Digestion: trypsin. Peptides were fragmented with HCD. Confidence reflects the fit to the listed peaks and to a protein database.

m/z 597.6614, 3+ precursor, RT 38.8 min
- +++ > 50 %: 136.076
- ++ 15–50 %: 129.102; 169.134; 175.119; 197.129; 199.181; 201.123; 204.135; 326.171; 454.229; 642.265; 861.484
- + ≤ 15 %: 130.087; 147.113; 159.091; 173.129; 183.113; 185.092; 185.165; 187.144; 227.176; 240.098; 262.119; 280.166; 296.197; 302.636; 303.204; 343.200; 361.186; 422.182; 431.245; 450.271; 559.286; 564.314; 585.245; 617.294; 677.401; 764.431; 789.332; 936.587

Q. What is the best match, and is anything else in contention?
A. VTIPVEQYPSINFVGK
Probability: 0.99

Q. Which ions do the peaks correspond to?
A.
y1-H2O	129.10
y1-NH3	130.09
Imm-Y	136.08
y1	147.11
internal-PV-CO	169.13
a2	173.13
b2-H2O	183.11
internal-PS	185.09
internal-PV	197.13
b2	201.12
y2	204.14
internal-NF	262.12
b3-H2O	296.20
y3	303.20
internal-PVE	326.17
internal-NFV	361.19
y8^2	431.25
y4	450.27
internal-PVEQ	454.23
internal-PSINF	559.29
y5	564.31
internal-PVEQY	617.29
y6	677.40
y7	764.43
y8	861.48
Probably mixed in: LIAWYDNEFGYSC[+57.0215]R [z=3] - y1 175.12, b2 227.18, y3 422.18, y4 585.25, y5 642.27, y6 789.33